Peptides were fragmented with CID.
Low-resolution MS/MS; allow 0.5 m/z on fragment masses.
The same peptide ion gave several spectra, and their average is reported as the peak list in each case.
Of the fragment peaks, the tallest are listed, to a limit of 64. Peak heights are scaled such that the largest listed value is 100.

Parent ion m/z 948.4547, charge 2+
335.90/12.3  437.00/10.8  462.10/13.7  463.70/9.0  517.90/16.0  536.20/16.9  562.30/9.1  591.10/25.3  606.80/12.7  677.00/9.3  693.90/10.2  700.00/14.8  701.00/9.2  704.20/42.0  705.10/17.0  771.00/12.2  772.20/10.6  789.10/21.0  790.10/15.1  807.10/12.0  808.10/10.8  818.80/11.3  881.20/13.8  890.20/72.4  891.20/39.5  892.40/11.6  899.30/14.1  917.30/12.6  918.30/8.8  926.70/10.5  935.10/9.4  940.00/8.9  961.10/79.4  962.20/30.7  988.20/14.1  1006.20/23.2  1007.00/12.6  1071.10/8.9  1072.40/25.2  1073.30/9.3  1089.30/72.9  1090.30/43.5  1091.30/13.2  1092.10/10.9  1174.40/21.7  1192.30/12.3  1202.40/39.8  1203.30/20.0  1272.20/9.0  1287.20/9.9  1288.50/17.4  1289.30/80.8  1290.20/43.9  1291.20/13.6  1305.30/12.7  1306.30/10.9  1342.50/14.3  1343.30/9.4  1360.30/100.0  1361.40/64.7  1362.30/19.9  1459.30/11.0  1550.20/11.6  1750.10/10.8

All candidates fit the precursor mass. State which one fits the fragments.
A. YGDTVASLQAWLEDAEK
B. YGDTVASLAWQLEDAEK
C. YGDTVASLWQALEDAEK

Option: A; peptide: YGDTVASLQAWLEDAEK. b and y ions with a match: 22 for A, 18 for B and 18 for C.

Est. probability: 99%
Fragment matches:
m/z 335.90: b3+
m/z 437.00: b4+
m/z 462.10: y4+
m/z 517.90: b5-H2O+
m/z 536.20: b5+ or y9-H2O++
m/z 591.10: y5+
m/z 693.90: b7+
m/z 704.20: y6+
m/z 705.10: y6+ M+1
m/z 789.10: b8-H2O+
m/z 807.10: b8+
m/z 890.20: y7+
m/z 891.20: y7+ M+1
m/z 917.30: b9-H2O+
m/z 918.30: b9-H2O+ M+1
m/z 935.10: b9+
m/z 961.10: y8+
m/z 962.20: y8+ M+1
m/z 988.20: b10-H2O+
m/z 1006.20: b10+
m/z 1089.30: y9+
m/z 1090.30: y9+ M+1
m/z 1174.40: b11-H2O+
m/z 1192.30: b11+
m/z 1202.40: y10+
m/z 1203.30: y10+ M+1
m/z 1288.50: b12-NH3+
m/z 1289.30: y11+
m/z 1290.20: y11+ M+1
m/z 1305.30: b12+
m/z 1306.30: b12+ M+1
m/z 1342.50: y12-H2O+
m/z 1343.30: y12-H2O+ M+1
m/z 1360.30: y12+
m/z 1361.40: y12+ M+1
m/z 1459.30: y13+